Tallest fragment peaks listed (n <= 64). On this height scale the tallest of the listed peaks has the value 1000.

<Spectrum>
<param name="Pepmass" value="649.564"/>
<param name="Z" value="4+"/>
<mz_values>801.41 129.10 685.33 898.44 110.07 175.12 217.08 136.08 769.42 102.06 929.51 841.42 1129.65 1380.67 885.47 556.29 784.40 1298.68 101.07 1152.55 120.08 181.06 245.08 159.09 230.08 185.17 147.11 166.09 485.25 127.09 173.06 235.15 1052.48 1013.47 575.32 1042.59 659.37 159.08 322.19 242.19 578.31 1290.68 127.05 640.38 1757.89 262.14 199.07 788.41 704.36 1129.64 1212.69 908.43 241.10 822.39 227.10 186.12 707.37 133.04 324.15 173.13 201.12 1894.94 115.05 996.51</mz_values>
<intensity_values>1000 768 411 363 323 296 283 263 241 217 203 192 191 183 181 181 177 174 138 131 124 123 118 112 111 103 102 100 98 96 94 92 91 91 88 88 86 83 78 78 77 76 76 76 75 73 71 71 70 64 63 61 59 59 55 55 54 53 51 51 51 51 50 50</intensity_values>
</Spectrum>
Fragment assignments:
y1 +R 175.12
y5 575.32
y6 +E 704.36
y7 +P 801.41
y8 +K 929.51
y9 +L 1042.59
y11 +AV 1212.69
y16 1757.89
y17 +H 1894.94
y21 3+ 784.40
b2 +DE 245.08
a2 217.08
imm(E) 102.06
imm(H) 110.07
imm(W) 159.09
Candidate: DENGVWHGEETEAVLKPEAVTER (good)
Modifications: none
Calculated mass: 2594.2249 Da
Protein: tRNA threonylcarbamoyladenosine biosynthesis protein TsaB (tsaB, A0A2T4Y365)
Taxon: Enterobacter cloacae
Measured neutral mass: 2594.227 Da
Stretches of unproven order: D1-E2, N3-W6, G8-E12, A13-V14, A19-E22

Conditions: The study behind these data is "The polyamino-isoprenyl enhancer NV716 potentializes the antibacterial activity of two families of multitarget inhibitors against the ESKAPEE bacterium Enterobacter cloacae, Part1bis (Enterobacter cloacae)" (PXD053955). Sample: Enterobacter cloacae. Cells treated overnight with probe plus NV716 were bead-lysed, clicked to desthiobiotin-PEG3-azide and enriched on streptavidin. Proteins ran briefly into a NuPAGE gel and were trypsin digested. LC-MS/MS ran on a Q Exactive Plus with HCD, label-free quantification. Conditions of this sample: strain: ATCC 23355; material: cell lysate; extract: streptavidin enrichment of click-labelled proteins. The peptides come from proteins digested with trypsin. Instrument of acquisition: Q Exactive Plus. Fragments with a clear isotope pattern were recalculated as singly charged ions.